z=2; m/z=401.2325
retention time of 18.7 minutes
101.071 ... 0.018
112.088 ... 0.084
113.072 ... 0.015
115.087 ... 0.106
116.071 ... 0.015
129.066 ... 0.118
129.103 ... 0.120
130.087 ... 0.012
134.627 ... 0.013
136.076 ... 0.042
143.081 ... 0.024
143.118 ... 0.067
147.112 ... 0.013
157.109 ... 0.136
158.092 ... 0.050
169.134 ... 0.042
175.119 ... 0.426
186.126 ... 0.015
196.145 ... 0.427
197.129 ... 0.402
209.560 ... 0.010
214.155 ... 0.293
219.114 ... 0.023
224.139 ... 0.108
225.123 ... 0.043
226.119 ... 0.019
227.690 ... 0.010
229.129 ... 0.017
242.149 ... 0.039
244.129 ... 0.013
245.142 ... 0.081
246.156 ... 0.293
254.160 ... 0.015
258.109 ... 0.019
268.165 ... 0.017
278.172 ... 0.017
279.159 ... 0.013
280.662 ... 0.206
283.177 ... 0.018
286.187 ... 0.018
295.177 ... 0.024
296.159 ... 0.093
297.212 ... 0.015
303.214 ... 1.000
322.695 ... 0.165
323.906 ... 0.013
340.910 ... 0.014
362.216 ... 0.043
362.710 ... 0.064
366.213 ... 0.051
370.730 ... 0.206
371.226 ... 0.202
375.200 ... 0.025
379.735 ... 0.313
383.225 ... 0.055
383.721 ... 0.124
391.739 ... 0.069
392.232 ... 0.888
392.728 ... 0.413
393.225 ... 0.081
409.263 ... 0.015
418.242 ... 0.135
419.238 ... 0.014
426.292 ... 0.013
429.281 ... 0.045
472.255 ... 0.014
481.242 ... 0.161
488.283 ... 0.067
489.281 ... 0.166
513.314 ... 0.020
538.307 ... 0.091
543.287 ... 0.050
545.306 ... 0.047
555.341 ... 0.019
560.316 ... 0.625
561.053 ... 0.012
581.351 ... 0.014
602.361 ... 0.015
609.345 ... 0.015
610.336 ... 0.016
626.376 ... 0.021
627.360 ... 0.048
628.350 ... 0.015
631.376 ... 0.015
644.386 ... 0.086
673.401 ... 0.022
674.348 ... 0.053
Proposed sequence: QIAADRK
How sure: medium
Other possibilities: QIADARK, very low
Observed mass: 800.450 Da
Annotation for the first candidate:
101.071: a1
112.088: Imm-R-NH3
115.087: internal AA-CO
129.103: y1-H2O
130.087: y1-NH3
143.081: internal AA
147.112: y1
214.155: a2
224.139: b2-H2O
225.123: b2-NH3
242.149: b2
245.142: y4 2+
258.109: internal AAD
280.662: y5 2+
286.187: y2-NH3
295.177: b3-H2O
296.159: b3-NH3
303.214: y2
366.213: b4-H2O
392.232: precursor-H2O 2+
418.242: y3
472.255: y4-NH3
481.242: b5-H2O
489.281: y4
543.287: y5-NH3
560.316: y5
673.401: y6

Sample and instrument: organism=Homo sapiens. Experimental condition: run type: fraction series; material: kidney cortex biopsy, pooled; fraction: gel slice 05. Proteins were digested with trypsin. Instrument for these spectra: Q Exactive HF.